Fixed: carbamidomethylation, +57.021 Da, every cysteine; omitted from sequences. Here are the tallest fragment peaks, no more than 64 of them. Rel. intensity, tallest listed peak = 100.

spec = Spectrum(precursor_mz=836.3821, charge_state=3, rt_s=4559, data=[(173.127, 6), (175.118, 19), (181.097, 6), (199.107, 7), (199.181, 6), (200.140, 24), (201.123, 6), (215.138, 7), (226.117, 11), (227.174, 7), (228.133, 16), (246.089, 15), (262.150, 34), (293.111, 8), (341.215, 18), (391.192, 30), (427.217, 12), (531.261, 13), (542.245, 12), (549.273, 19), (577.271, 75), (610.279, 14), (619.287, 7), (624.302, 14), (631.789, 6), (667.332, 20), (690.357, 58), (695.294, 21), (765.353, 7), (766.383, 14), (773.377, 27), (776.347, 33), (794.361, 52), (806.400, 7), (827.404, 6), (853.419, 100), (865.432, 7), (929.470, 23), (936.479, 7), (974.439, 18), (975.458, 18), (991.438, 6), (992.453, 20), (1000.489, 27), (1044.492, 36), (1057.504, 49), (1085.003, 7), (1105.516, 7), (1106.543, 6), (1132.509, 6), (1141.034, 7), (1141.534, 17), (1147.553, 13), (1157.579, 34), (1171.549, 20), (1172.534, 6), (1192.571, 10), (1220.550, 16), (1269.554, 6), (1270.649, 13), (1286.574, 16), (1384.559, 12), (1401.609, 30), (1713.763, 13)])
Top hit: unassigned
Observed mass: 2506.124 Da

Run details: Sample from Nasonia vitripennis. Cleavage enzyme: trypsin. Instrument of acquisition: Q Exactive HF.